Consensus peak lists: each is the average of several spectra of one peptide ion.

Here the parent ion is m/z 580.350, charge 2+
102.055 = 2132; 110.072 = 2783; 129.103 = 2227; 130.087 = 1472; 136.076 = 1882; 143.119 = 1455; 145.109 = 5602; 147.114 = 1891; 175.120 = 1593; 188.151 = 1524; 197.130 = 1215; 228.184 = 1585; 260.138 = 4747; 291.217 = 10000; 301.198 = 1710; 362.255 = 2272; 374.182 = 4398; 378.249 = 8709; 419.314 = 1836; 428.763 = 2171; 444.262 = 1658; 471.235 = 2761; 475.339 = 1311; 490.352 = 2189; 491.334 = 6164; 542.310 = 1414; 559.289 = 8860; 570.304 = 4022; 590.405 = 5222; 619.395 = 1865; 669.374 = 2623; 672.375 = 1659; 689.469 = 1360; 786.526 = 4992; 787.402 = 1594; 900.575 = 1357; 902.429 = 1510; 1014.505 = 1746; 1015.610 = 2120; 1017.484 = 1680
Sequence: [+144.1021]-DNPVVISK[+144.1021]
Confidence: 0.99
Formula: C46[13C]6H90N12[15N]2O15 | Monoisotopic mass: 1158.6852 Da
Fragment matches: {"intact tag": 145.109, "internal PV": 197.130, "b1": 260.138, "y1": 291.217, "b2": 374.182, "y2": 378.249, "b3": 471.235, "y3": 491.334, "a4": 542.310, "b4": 570.304, "y4": 590.405, "b5": 669.374, "y5": 689.469, "y6": 786.526, "y7": 900.575}

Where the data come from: Sample from Plasmodium falciparum. Fragmented using HCD.